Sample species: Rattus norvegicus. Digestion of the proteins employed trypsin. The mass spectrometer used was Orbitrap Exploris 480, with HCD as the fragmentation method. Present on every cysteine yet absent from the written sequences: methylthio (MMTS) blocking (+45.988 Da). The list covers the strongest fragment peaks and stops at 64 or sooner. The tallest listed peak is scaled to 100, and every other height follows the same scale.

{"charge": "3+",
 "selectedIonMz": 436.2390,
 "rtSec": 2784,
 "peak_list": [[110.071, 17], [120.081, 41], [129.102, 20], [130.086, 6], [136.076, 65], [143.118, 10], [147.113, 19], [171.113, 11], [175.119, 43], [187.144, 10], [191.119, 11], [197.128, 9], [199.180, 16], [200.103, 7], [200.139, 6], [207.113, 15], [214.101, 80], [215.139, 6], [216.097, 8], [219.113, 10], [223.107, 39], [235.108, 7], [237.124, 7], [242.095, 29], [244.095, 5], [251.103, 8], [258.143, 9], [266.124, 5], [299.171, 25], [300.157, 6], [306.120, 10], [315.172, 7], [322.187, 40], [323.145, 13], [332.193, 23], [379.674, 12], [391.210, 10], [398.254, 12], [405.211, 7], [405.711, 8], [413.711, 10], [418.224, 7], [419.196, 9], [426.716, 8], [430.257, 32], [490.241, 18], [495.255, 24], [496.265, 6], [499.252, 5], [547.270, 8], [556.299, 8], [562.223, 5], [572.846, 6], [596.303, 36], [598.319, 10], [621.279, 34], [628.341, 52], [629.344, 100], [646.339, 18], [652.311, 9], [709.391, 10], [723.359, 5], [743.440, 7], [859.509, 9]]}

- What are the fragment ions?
  imm Y (136.076); y5 (596.303); b3 (299.171); y4 (495.255); y3 (332.193); y1-H2O (129.102); y1 (147.113); b2 (171.113); a2 (143.118); b6 (598.319); y6 (709.391); y2-NH3 (258.143); y1-NH3 (130.086); internal-VAE (300.157)

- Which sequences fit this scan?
  VAQVAEITYGQK (99%)

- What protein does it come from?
  Erlin-2 (Erlin2, B5DEH2), residues 221 to 232.

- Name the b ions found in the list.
  b2, b3 and b6.

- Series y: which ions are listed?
  y1, y3, y4, y5 and y6.